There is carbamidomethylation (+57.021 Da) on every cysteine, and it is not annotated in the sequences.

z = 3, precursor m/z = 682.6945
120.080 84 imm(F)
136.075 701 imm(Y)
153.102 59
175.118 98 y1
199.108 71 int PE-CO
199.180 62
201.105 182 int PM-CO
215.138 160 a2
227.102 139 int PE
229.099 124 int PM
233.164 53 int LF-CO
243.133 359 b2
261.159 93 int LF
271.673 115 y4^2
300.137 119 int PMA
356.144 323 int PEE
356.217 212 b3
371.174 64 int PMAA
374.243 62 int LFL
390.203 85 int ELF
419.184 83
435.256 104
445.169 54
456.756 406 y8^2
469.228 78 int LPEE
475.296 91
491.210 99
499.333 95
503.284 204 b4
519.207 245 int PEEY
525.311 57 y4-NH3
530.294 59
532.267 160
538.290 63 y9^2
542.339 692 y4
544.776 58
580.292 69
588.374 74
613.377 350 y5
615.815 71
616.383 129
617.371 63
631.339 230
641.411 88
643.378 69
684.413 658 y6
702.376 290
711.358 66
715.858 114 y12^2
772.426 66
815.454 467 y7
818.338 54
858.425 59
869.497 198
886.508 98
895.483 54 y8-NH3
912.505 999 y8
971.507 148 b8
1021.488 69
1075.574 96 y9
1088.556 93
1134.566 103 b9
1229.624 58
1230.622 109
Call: LELFLPEEYPMAAPK[+43.0058]VR
Chance of being right: 90%
Modifications: carbamylation on K15; Elemental formula: C95H148N22O26S; Mass error: -1.9 ppm; Intensity explained: 73%; Bond coverage: 11 of 16; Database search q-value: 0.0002; From protein: Ubiquitin-conjugating enzyme E2 N (UBE2N, P61088); Location: 54-70; Species: Homo sapiens; Order taken from the database: L1-E2, P6-E8, P14-V16

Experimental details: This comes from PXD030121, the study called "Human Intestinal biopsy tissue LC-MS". The sample was sourced from Homo sapiens. The sample: material: colon biopsy tissue; clinical group: severe ulcerative colitis; treatment: none (no infliximab history). The digestion used trypsin. Fragmentation: HCD; instrument: Orbitrap Exploris 480.